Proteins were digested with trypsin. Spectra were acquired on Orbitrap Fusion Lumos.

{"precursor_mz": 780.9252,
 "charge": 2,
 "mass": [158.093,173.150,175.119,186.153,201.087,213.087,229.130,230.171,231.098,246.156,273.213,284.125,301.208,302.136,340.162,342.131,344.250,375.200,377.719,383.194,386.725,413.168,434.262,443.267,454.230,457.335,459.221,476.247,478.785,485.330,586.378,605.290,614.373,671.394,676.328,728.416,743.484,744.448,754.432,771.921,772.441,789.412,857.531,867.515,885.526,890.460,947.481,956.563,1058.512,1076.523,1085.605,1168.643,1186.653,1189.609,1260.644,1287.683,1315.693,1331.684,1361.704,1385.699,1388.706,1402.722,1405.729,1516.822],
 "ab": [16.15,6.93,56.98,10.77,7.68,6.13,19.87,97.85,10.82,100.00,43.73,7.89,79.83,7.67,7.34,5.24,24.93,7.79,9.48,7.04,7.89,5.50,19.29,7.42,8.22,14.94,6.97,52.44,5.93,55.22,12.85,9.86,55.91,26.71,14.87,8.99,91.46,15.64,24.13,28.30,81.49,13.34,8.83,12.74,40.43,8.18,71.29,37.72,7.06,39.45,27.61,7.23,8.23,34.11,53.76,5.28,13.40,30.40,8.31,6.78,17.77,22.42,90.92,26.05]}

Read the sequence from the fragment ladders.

Precursor: m/z 780.9252; charge: 2+; neutral mass: 1559.836 Da.

y ladder from the C-terminus, baseline water + proton = 19.018:
y1 175.119: +156.101 = R
y2 246.156: +71.037 = A
y3 375.200: +129.044 = E
y4 476.247: +101.047 = T
y5 605.290: +129.043 = E
y6 676.328: +71.038 = A
y7 789.412: +113.084 = L/I
y8 890.460: +101.048 = T
y9 947.481: +57.021 = G
y10 1076.523: +129.042 = E
y11 1189.609: +113.086 = L/I
y12 1260.644: +71.035 = A
The whole peptide (MH+) lies 300.20 above the last y ion, matching A with the terminal +229.16

The b ladder begins at 1.007 (a proton) and is read from the N-terminus:
b1 301.208: +300.201 = A with the terminal +229.16
b3 485.330: +184.122 = a gap (could be A + L/I, in either order)
b4 614.373: +129.043 = E
b5 671.394: +57.021 = G
b6 772.441: +101.047 = T
b7 885.526: +113.085 = L/I
b8 956.563: +71.037 = A
b9 1085.605: +129.042 = E
b10 1186.653: +101.048 = T
b11 1315.693: +129.040 = E
Interval from the last b ion to the full peptide (MH+ less H2O): 227.14 = a gap (could be A + R, or L/I + N, or Q + V, in either order)

matched_peptide = (+229.16)-AALEGTLAETEAR; calculated_mass = 1559.836 Da. Note that the steps do not separate L from I.

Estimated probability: 99%
Explained peaks:
246.156 y2
230.171 cleaved tag
772.441 b6
301.208 b1
947.481 y9
175.119 y1
614.373 b4
485.330 b3
1260.644 y12
476.247 y4
273.213 a1
885.526 b7
1076.523 y10
956.563 b8
1189.609 y11
771.921 parent-H2O(2+)
1085.605 b9
671.394 b5
344.250 a2
754.432 b6-H2O
229.130 y2-NH3
158.093 y1-NH3
744.448 a6
457.335 a3
676.328 y6
1315.693 b11
789.412 y7
586.378 a4
867.515 b7-H2O
231.098 int ET
605.290 y5
857.531 a7
1186.653 b10
890.460 y8
284.125 int AET-H2O
375.200 y3
201.087 int AE
302.136 int AET
1168.643 b10-H2O
1058.512 y10-H2O
459.221 y4-NH3
213.087 int ET-H2O